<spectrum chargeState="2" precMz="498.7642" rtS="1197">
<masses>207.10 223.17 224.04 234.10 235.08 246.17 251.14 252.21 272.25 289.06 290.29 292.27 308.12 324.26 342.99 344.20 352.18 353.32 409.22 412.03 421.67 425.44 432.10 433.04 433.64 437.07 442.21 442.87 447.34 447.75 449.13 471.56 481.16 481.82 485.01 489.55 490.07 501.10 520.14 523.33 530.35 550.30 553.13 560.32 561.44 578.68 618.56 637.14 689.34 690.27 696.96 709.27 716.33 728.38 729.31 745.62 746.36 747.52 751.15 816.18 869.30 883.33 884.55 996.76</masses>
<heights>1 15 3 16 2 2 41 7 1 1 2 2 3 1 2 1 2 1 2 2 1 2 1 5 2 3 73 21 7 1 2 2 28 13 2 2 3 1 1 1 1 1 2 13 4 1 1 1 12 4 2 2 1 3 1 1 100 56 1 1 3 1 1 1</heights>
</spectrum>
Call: LHGELSNAR, probability 99%
Molecular formula: C41H69N15O14 | Monoisotopic mass: 995.5148 Da | Mass error: -1.0 ppm | Backbone bonds with an ion: 6 of 8 | Observed mass: 995.514 Da | Residues whose order the peaks leave open: S6-N7, A8-R9
Annotation: 746.36 y7 | 442.21 y8^2+ | 747.52 y7 isotope | 251.14 b2 | 234.10 b2-NH3 | 223.17 a2 | 560.32 y5 | 689.34 y6 | 447.34 y4 | 561.44 y5 isotope | 690.27 y6 isotope | 437.07 b4 | 308.12 b3 | 728.38 y7-H2O | 246.17 y2

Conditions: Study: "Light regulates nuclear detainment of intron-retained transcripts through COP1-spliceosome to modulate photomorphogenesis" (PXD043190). The sample analysed here came from Arabidopsis thaliana. Sample conditions: genotype: DCS5 overexpression (YFP tag); treatment: immunoprecipitation bait DCS5 (YFP tag). The digest was prepared with trypsin. The peptide ions were fragmented by HCD; the mass spectrometer was Orbitrap Fusion. Fragment tolerance: 0.5 m/z.